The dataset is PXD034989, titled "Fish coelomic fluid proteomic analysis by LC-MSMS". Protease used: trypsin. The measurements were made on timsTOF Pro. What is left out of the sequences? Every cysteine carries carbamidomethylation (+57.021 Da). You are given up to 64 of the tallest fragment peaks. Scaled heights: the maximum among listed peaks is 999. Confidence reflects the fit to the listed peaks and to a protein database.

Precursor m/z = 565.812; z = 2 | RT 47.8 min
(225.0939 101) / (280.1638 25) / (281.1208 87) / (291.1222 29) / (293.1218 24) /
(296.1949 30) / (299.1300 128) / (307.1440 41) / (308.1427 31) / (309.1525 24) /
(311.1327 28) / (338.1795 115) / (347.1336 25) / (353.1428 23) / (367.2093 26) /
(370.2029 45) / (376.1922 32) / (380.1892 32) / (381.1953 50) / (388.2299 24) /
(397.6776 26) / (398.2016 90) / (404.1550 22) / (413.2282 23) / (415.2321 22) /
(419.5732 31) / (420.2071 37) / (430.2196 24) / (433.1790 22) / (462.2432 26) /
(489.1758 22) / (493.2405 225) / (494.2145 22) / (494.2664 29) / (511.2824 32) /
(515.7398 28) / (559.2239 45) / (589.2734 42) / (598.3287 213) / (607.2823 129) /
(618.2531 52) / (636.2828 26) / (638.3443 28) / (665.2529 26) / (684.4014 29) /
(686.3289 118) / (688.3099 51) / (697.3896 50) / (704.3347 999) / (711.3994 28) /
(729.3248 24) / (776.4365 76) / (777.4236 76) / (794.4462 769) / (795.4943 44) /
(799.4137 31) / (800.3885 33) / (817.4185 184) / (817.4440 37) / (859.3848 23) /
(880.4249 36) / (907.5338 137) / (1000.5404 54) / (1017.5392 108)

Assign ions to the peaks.
- 307.1440: y2+
- 493.2405: y4+
- 607.2823: y5+
- 704.3347: y6+
- 817.4185: y7+
- 1017.5392: y9+
- 589.2734: y5-H2O+
- 686.3289: y6-H2O+
- 799.4137: y7-H2O+
- 800.3885: y7-NH3+
- 296.1949: b3-H2O+
- 347.1336: internal SVC
- 398.2016: internal PNSV

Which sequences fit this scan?
ISIIPNSVCK (99%)

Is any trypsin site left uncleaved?
Missed cleavages: none.